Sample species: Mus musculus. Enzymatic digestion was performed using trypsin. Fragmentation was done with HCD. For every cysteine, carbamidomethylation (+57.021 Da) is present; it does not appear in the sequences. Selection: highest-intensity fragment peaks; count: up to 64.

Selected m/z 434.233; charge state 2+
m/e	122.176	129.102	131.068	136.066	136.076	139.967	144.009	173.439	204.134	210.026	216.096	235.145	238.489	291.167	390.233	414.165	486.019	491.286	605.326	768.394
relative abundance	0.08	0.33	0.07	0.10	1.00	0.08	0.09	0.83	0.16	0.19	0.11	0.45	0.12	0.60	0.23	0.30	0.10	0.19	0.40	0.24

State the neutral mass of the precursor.
866.451 Da, i.e. (m/z − 1.00728) × 2.

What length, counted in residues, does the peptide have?
Residues: 8.

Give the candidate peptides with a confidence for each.
1. VYNTVSGK: almost certain, 99%

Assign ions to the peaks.
y2 = 204.134, y3 = 291.167, y4 = 390.233, y5 = 491.286, y6 = 605.326, y7 = 768.394, y1-H2O = 129.102, a2 = 235.145, internal NT = 216.096, Y immonium = 136.076

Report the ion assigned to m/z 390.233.
The ion observed at m/z 390.233 is y4. It represents the last 4 residues (VSGK), charge 1+.

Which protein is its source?
WD repeat-containing protein 62 (Wdr62, Q3U3T8), residues 654 to 661.

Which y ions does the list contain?
y2, y3, y4, y5, y6 and y7.

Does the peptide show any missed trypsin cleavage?
No missed cleavages.